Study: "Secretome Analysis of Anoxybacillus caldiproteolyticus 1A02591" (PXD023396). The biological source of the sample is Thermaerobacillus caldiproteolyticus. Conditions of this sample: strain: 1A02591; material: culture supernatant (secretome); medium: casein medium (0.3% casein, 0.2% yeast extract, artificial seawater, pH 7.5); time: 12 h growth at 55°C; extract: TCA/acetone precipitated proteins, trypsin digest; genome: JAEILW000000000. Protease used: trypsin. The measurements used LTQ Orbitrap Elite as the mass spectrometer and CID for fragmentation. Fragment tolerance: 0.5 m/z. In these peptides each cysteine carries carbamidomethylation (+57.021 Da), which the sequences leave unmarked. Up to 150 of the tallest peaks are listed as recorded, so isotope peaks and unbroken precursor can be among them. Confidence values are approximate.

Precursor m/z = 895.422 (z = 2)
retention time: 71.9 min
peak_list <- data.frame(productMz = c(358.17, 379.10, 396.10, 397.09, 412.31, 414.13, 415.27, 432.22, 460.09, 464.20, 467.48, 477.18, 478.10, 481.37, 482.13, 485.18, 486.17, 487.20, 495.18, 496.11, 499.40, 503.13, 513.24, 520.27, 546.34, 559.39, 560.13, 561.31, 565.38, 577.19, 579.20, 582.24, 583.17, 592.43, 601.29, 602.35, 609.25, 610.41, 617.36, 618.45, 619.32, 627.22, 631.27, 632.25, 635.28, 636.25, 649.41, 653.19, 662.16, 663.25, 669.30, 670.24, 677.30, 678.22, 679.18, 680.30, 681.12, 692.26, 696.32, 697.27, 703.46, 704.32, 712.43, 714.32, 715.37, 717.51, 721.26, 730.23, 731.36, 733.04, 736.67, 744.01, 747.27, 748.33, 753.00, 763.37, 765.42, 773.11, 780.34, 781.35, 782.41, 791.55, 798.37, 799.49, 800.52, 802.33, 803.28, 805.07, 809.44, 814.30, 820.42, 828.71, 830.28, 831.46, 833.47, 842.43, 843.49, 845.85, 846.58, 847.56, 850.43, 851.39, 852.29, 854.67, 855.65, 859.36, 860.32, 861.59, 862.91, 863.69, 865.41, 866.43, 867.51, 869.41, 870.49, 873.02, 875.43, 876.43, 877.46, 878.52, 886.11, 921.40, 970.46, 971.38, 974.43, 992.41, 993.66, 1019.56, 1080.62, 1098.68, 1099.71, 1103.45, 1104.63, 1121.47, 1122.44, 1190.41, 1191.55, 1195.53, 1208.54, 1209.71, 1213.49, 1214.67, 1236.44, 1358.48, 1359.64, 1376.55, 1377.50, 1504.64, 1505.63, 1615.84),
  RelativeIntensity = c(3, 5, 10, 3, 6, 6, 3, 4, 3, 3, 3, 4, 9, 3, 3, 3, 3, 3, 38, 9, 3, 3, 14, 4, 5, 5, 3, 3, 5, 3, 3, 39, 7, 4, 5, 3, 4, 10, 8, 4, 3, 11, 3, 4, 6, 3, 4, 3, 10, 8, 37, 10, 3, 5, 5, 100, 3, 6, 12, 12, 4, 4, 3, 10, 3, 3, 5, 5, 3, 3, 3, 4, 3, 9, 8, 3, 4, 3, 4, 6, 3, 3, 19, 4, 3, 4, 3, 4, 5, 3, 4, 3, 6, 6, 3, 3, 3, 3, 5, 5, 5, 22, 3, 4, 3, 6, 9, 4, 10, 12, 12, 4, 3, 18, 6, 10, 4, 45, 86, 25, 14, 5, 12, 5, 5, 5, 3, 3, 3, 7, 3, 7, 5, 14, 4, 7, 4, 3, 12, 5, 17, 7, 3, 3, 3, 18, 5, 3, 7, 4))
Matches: {"ATIQYDQTAESPFYR": "near certain, 99%"}
Modified residues: none | Explained intensity: 31% | Bonds covered: 11 of 14 | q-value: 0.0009 | Taxon: Thermaerobacillus caldiproteolyticus | Observed mass: 1788.829 Da | Order not shown by the fragments: T2-I3, F13-R15
Fragment assignments: 582.24: y4 | 669.30: y5 | 851.39: y7-H2O | 798.37: y6 | 869.41: y7 | 1376.55: y11 | 1213.49: y10 | 1121.47: b10 | 1208.54: b11 | 970.46: y8 | 670.24: y5 isotope | 396.10: b4-H2O | 860.32: y14²⁺ | 753.00: y12²⁺ | 1103.45: b10-H2O | 1214.67: y10 isotope | 583.17: y4 isotope | 414.13: b4 | 870.49: y7 isotope | 692.26: b6 | 781.35: y6-NH3 | 1209.71: b11 isotope | 974.43: b9-H2O | 1377.50: y11 isotope | 921.40: b8 | 992.41: b9 | 971.38: y8 isotope | 1104.63: b10-H2O isotope | 799.49: y6 isotope | 802.33: b7-H2O | 1122.44: b10 isotope | 780.34: y6-H2O | 820.42: b7 | 1504.64: y12 | 782.41: y6-NH3 isotope | 485.18: y3 | 577.19: b5 | 1195.53: y10-H2O